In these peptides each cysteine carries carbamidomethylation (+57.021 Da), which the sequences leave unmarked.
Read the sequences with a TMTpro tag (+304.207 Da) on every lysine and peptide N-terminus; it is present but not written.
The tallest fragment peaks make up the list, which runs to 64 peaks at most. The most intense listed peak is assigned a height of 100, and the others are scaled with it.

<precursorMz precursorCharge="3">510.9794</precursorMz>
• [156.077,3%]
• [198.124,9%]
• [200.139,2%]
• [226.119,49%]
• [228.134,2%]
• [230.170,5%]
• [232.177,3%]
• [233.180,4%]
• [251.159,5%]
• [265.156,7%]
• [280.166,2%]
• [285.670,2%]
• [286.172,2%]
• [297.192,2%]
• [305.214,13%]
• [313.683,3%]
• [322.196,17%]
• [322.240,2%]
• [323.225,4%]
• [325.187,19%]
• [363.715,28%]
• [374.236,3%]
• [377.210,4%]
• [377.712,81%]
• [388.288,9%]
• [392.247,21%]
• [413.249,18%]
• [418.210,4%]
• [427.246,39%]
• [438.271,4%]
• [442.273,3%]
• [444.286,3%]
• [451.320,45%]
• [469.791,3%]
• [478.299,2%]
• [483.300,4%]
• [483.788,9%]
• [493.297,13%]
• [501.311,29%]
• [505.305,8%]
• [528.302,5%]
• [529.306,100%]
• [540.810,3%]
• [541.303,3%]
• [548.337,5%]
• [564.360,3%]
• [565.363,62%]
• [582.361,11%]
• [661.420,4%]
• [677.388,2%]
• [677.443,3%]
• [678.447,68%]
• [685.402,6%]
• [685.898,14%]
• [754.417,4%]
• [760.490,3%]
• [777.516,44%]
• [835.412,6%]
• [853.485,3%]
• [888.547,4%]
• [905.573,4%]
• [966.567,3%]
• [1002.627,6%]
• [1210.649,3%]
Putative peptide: SHPQVLNK (99%)
PTMs: only the fixed ones
Calculated mass: 1529.9175 Da
Error: -0.7 ppm
Bond coverage: 7 of 7
Protein's organism: Mus musculus
Measured neutral mass: 1529.916 Da
Cleavage: one end was not made by the enzyme
Fragment annotation: 451.320 = y1, 565.363 = y2, 678.447 = y3, 777.516 = y4, 905.573 = y5, 1002.627 = y6, 392.247 = b1, 529.306 = b2, 265.156 = b2++, 313.683 = b3++, 754.417 = b4, 377.712 = b4++, 853.485 = b5, 427.246 = b5++, 966.567 = b6, 483.788 = b6++, 540.810 = b7++, 548.337 = y2-NH3, 661.420 = y3-NH3, 760.490 = y4-NH3, 888.547 = y5-NH3, 501.311 = a2, 505.305 = p-NH3+++, 198.124 = PQ-CO internal, 200.139 = QV-CO internal, 226.119 = PQ internal, 228.134 = QV internal, 325.187 = PQV internal, 438.271 = PQVL internal, 305.214 = tag ion

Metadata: This sample is of Mus musculus origin. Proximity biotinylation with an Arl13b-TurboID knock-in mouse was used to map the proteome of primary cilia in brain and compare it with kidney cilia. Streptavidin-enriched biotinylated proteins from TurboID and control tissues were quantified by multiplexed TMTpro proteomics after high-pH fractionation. Experimental condition: extract: streptavidin-enriched biotinylated proteins; fraction: fraction 8. Protease for the digest: trypsin. The experiment used HCD for fragmentation.